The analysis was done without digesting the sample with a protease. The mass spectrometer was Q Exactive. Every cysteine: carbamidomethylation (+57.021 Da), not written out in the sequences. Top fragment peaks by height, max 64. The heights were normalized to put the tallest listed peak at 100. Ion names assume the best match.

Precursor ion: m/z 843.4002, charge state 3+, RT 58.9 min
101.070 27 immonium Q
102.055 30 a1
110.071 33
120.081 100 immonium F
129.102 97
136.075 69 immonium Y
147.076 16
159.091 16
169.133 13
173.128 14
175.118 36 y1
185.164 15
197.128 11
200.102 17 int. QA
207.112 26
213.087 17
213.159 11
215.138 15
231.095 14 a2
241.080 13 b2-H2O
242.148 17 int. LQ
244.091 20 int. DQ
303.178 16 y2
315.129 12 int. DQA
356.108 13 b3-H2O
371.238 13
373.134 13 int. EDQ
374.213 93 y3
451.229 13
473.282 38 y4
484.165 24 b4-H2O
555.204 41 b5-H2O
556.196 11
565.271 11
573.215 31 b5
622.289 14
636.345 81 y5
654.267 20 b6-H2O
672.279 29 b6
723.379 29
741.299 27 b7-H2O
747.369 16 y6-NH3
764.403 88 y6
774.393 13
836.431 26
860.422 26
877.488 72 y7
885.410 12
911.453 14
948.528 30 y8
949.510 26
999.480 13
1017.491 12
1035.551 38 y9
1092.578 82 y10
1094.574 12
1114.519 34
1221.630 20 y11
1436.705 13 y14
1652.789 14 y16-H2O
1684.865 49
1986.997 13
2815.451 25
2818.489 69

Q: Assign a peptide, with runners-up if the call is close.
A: EEDQAVSVSFGGTEGSALQYVAQR, very high

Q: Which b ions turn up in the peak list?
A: b5 and b6.

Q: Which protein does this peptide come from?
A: CRS1C-3 (Defa39, Q9D848), residues 37 to 60.

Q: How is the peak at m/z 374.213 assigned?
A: m/z 374.213 is labelled y3, which refers to the last 3 residues (AQR), charge 1+.